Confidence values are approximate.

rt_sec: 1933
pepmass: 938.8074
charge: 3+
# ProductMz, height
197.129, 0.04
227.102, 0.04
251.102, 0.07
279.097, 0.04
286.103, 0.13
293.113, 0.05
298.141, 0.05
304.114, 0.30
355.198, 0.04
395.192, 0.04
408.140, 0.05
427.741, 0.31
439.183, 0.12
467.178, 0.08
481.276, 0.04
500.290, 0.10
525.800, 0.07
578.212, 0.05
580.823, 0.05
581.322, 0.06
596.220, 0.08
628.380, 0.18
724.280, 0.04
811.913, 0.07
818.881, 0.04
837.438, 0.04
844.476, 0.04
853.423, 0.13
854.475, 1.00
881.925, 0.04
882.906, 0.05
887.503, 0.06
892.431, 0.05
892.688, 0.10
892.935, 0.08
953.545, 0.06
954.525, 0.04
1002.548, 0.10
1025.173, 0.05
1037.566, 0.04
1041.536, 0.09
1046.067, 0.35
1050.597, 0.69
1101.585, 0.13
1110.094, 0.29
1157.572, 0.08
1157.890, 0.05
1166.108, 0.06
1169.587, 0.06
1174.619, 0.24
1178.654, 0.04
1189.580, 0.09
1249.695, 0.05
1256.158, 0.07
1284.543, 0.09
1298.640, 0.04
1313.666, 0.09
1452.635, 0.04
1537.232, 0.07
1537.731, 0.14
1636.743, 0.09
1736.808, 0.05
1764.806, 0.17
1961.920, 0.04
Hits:
- TSDYEQSETSRPALAQPVPEKPVER [almost certain]
Modifications: none
Monoisotopic mass: 2813.3832 Da
Precursor error: +6.1 ppm
Explained intensity: 79%
Bonds covered: 15 of 24
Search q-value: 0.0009
Protein: Nebulin (NEB, A0A3Q1MC60)
Protein positions: 39-63
Species: Bos taurus
Precursor neutral mass: 2813.400 Da
Order not fixed by the main ion series: T1-S2, E8-T9, S10-R11, P12-A13, P19-E20, K21-R25
Fragment ions: {"y5": 628.380, "y7": 854.475, "y7^2+": 427.741, "y8": 953.545, "y9": 1050.597, "y9^2+": 525.800, "y10": 1178.654, "y11": 1249.695, "y16^2+": 887.503, "y18^2+": 1002.548, "y19^2+": 1046.067, "y20^2+": 1110.094, "y21^2+": 1174.619, "y22^2+": 1256.158, "y23^2+": 1313.666, "b3": 304.114, "b4": 467.178, "b5": 596.220, "b6": 724.280, "b11": 1284.543, "b13": 1452.635, "b15": 1636.743, "b15^2+": 818.881, "b16": 1764.806, "b16^2+": 882.906, "y10-H2O^2+": 580.823, "y10-NH3^2+": 581.322, "y20-NH3^2+": 1101.585, "y21-NH3^2+": 1166.108, "b3-H2O": 286.103, "b5-H2O": 578.212, "a4": 439.183, "a16": 1736.808, "int. PV": 197.129, "int. PE": 227.102, "int. DY-CO": 251.102, "int. DY": 279.097, "int. YE": 293.113, "int. PEK": 355.198, "int. DYE": 408.140, "int. PALAQ": 481.276}

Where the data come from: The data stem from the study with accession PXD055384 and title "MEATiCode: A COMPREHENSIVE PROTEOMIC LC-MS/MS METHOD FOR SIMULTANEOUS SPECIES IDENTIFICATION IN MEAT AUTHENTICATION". Sample conditions: extract: ammonium bicarbonate protein extract, tryptic digest. The sample was digested using trypsin. Which instrument and fragmentation? Q Exactive and HCD.